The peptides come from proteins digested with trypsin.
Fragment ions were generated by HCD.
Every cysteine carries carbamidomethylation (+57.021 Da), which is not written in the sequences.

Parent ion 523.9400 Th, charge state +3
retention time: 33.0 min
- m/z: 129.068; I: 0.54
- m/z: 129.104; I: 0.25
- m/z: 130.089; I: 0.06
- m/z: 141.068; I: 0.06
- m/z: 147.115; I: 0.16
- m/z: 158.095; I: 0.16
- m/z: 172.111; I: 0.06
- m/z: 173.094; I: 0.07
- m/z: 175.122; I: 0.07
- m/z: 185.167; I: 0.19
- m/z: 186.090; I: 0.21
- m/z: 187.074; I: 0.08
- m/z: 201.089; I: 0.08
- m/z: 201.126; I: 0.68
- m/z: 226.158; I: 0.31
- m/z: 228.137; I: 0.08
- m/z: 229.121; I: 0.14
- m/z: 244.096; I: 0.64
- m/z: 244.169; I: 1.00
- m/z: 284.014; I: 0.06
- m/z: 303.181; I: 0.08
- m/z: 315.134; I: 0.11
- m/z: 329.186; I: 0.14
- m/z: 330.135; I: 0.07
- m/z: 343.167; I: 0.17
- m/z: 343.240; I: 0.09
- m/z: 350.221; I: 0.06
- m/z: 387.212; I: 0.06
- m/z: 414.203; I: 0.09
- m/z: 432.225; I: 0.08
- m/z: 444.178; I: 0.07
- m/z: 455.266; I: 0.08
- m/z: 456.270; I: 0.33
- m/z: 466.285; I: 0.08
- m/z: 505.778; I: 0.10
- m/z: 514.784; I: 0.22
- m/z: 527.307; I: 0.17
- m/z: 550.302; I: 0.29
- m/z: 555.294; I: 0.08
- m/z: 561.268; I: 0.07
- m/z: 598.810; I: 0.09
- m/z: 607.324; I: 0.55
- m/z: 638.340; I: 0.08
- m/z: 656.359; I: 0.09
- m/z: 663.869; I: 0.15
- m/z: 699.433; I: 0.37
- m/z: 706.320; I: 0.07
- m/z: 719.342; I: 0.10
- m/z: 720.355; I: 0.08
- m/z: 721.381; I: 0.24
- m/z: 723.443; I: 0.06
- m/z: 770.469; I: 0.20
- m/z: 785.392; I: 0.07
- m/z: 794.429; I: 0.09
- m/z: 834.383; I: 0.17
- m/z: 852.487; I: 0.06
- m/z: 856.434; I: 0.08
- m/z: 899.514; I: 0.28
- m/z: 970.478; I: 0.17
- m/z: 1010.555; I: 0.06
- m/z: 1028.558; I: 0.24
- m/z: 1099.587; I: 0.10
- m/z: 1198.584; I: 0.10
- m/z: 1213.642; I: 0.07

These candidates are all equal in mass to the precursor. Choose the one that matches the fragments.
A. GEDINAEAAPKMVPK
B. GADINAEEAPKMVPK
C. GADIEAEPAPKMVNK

The answer is GADINAEEAPKMVPK, option B. In terms of matched b and y ions, the counts are 7 for A, 17 for B and 7 for C.

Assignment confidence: 0.99
Annotation:
147.115	y1
244.169	y2
343.240	y3
699.433	y6
350.221	y6²⁺
770.469	y7
899.514	y8
1028.558	y9
514.784	y9²⁺
1099.587	y10
550.302	y10²⁺
1213.642	y11
607.324	y11²⁺
663.869	y12²⁺
721.381	y13²⁺
129.068	b2
244.096	b3
129.104	y1-H2O
130.089	y1-NH3
226.158	y2-H2O
456.270	y4-H2O
1010.555	y9-H2O
505.778	y9-H2O²⁺
598.810	y11-NH3²⁺
158.095	internal NA-CO
173.094	internal AE-CO
186.090	internal NA
187.074	internal AD
201.089	internal AE
201.126	internal DI-CO
228.137	internal IN
229.121	internal DI
315.134	internal NAE
330.135	internal AEE
343.167	internal DIN
414.203	internal ADIN
444.178	internal NAEE